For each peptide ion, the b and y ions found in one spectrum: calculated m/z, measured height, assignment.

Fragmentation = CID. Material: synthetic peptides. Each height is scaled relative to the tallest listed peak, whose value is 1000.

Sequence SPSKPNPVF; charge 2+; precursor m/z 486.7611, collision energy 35
(885.48 1) y8; (807.44 139) b8;
(788.43 58) y7; (708.37 8) b7;
(701.40 10) y6; (611.31 59) b6;
(573.30 27) y5; (497.27 1) b5;
(476.25 1) y4; (443.25 41) y8 2+;
(404.22 1000) b8 2+; (400.22 44) b4;
(362.21 31) y3; (354.69 376) b7 2+;
(306.16 1) b6 2+; (272.12 3) b3;
(265.15 4) y2; (249.14 1) b5 2+;
(185.09 40) b2; (166.09 49) y1

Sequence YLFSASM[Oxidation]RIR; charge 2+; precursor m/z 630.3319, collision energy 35
(1096.59 21) y9; (1085.54 1000) b9;
(983.51 157) y8; (972.46 241) b8;
(836.44 94) y7; (816.36 47) b7;
(749.41 158) y6; (678.37 171) y5;
(669.32 110) b6; (591.34 205) y4;
(582.29 210) b5; (548.80 222) y9 2+;
(543.28 707) b9 2+; (511.26 207) b4;
(492.26 373) y8 2+; (486.73 121) b8 2+;
(444.30 205) y3; (424.22 284) b3;
(375.21 143) y6 2+; (288.20 406) y2;
(277.15 829) b2; (175.12 7) y1

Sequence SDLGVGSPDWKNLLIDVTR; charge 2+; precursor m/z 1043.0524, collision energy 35
(1910.99 10) b18; (1809.94 11) b17;
(1769.95 10) y16; (1712.93 12) y15;
(1710.87 82) b16; (1613.86 169) y14;
(1595.84 54) b15; (1556.84 54) y13;
(1482.76 31) b14; (1469.81 436) y12;
(1372.76 32) y11; (1369.67 36) b13;
(1257.73 382) y10; (1256.59 13) b12;
(1142.55 16) b11; (1071.65 119) y9;
(1014.45 28) b10; (999.54 26) y18 2+;
(943.56 227) y8; (942.02 1000) y17 2+;
(905.47 3) b17 2+; (885.48 138) y16 2+;
(856.97 98) y15 2+; (855.94 6) b16 2+;
(829.51 85) y7; (828.37 33) b9;
(807.44 195) y14 2+; (798.43 58) b15 2+;
(778.93 76) y13 2+; (735.41 96) y12 2+;
(716.43 96) y6; (713.35 3) b8;
(686.88 6) y11 2+; (685.34 2) b13 2+;
(629.37 37) y10 2+; (616.29 58) b7;
(603.35 68) y5; (536.33 4) y9 2+;
(529.26 10) b6; (490.26 81) y4;
(472.24 32) b5; (375.24 77) y3;
(373.17 14) b4; (316.15 2) b3

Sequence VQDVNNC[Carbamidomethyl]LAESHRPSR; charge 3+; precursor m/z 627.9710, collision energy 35
(1367.60 1) b12; (1212.59 1) y10;
(1143.51 2) b10; (1052.56 3) y9;
(1014.47 4) b9; (943.43 4) b8;
(939.48 3) y8; (891.92 25) y15 2+;
(868.44 15) y7; (854.40 19) b15 2+;
(830.35 6) b7; (827.89 1000) y14 2+;
(770.38 129) y13 2+; (762.35 17) b13 2+;
(739.40 10) y6; (720.84 199) y12 2+;
(684.30 13) b12 2+; (670.32 9) b6;
(663.82 27) y11 2+; (652.36 3) y5;
(606.80 127) y10 2+; (556.27 35) b5;
(526.78 28) y9 2+; (515.30 10) y4;
(470.24 19) y8 2+; (442.23 18) b4;
(434.72 15) y7 2+; (370.20 14) y6 2+;
(359.20 13) y3; (343.16 33) b3;
(262.15 3) y2; (258.16 7) y4 2+;
(228.13 36) b2; (180.11 1) y3 2+;
(175.12 1) y1

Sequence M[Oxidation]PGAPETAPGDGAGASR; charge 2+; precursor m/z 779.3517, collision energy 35
(1410.66 8) y16; (1383.58 7) b16;
(1313.61 38) y15; (1296.55 7) b15;
(1256.59 48) y14; (1225.52 5) b14;
(1185.55 1000) y13; (1168.49 23) b13;
(1097.46 1) b12; (1088.50 22) y12;
(1040.44 97) b11; (959.45 112) y11;
(925.41 2) b10; (868.39 4) b9;
(858.41 141) y10; (787.37 515) y9;
(771.33 137) b8; (705.83 51) y16 2+;
(700.30 36) b7; (690.32 16) y8;
(657.31 67) y15 2+; (633.30 12) y7;
(628.80 24) y14 2+; (599.25 35) b6;
(593.28 187) y13 2+; (518.27 256) y6;
(470.21 5) b5; (461.25 9) y5;
(429.71 3) y10 2+; (394.19 3) y9 2+;
(390.21 14) y4; (373.15 228) b4;
(333.19 5) y3; (302.12 41) b3;
(262.15 8) y2; (245.10 37) b2